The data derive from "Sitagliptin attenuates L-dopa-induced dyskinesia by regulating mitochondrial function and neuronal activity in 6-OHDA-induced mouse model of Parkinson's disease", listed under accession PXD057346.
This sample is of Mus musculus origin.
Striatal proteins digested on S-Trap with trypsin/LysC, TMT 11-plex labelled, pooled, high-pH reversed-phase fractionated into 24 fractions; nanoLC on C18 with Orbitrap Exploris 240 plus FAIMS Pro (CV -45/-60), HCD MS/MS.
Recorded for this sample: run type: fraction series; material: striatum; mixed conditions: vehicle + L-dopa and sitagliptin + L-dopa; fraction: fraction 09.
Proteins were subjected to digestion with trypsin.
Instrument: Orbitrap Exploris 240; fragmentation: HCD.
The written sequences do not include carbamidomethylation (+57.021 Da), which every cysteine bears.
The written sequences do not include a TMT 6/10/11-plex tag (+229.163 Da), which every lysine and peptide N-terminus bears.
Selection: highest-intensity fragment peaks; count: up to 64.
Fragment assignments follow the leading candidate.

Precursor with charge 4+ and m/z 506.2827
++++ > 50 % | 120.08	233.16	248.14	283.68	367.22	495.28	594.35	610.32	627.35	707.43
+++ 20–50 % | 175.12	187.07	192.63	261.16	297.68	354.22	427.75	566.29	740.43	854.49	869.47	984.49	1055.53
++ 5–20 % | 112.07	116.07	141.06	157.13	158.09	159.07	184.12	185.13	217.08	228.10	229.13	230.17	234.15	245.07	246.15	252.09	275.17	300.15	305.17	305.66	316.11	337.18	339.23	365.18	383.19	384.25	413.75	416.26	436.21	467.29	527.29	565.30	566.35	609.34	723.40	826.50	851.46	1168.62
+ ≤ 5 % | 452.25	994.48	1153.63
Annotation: 175.12 = y1 | 246.15 = y2 | 416.26 = y4 | 627.35 = y6 | 740.43 = y7 | 869.47 = y8 | 984.49 = y9 | 1055.53 = y10 | 1168.62 = y11 | 367.22 = b1 | 184.12 = b1^2+ | 495.28 = b2 | 248.14 = b2^2+ | 594.35 = b3 | 297.68 = b3^2+ | 707.43 = b4 | 354.22 = b4^2+ | 854.49 = b5 | 427.75 = b5^2+ | 1153.63 = b8 | 158.09 = y1-17 | 229.13 = y2-17 | 609.34 = y6-18 | 610.32 = y6-17 | 305.17 = y6-18^2+ | 305.66 = y6-17^2+ | 723.40 = y7-17 | 851.46 = y8-18 | 339.23 = a1 | 467.29 = a2 | 566.35 = a3 | 826.50 = a5 | 141.06 = int(T[Dehydrated]G) | 157.13 = int(IA-28) | 159.07 = int(AD-28) | 185.13 = int(IA) | 187.07 = int(AD) | 217.08 = int(DE-28) | 233.16 = int(LF-28) | 245.07 = int(DE) | 261.16 = int(LF) | 300.15 = int(IAD) | 316.11 = int(ADE) | 120.08 = Imm-F | 230.17 = whole tag
Call: HQVLFIADEIQT[Dehydrated]GLAR (confidence 85%)
PTMs: dehydration on T12; Elemental formula: C89[13C]4H149N24[15N]O25; Calculated monoisotopic mass: 2021.1261 Da; Share of listed intensity explained: 84%; Cleavages seen: 13 of 15; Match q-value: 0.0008; Protein: Ornithine aminotransferase, mitochondrial (Oat, P29758); Organism: Mus musculus; Neutral mass: 2021.102 Da; Order not shown by the fragments: Q11-T12, G13-L14